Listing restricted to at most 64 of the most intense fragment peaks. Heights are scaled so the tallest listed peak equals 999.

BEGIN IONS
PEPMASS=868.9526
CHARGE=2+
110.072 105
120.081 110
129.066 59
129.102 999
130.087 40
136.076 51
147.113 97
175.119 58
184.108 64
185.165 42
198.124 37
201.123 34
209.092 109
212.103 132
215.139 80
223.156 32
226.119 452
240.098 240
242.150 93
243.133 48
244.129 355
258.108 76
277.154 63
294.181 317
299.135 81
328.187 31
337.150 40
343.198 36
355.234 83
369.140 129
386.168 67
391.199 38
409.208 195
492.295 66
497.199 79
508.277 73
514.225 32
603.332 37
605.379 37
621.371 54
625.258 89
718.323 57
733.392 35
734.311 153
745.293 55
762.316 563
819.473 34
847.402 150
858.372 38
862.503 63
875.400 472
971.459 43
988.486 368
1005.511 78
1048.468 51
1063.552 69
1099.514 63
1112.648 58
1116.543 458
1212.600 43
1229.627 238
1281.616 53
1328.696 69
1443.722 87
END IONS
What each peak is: y2 +KF at 294.181, y3 +D at 409.208, y4 +V at 508.277, y7 +LQL at 862.503, y9 +HI at 1112.648, b2 +(pyro)-QQ at 240.098, b3 +E at 369.140, b4 +Q at 497.199, b5 +Q at 625.258, b6 +H at 762.316, b7 +I at 875.400, b8 +L at 988.486, b9 +Q at 1116.543, b10 +L at 1229.627, b11 +V at 1328.696, b12 +D at 1443.722, y2-NH3 at 277.154, y3-H2O at 391.199, b6-NH3 at 745.293, b7-NH3 at 858.372, b8-NH3 at 971.459, b9-NH3 at 1099.514, b10-NH3 at 1212.600, a2 at 212.103, a7 at 847.402, int LQ at 242.150, int DK at 244.129, int QE at 258.108, int LVD at 328.187, int VDK at 343.198, int ILQ at 355.234, int QEQ at 386.168, int QHIL at 492.295, int QEQQ at 514.225, imm. H at 110.072, imm. F at 120.081
Interpretation: (pyro)-QQEQQHILQLVDKF 0.99
Mods: cyclisation to pyroglutamate on the N-terminus; Chemical formula: C78H121N21O24; Monoisotopic mass: 1735.8893 Da; Matched intensity: 63%; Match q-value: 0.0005

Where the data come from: Species in the dataset: Spodoptera frugiperda and Trichoplusia ni. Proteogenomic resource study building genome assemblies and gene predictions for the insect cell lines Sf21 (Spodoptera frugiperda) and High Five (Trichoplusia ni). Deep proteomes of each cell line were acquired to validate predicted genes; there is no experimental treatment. Conditions of this sample: strain: Sf21; material: cells; extract: tryptic peptides, high pH reversed-phase prefractionated; method: MaxQuant Andromeda peak list, HCD FTMS. The protease here was trypsin. These are deconvoluted peaks, so an ion of higher charge, the precursor included, can appear at its 1+ m/z.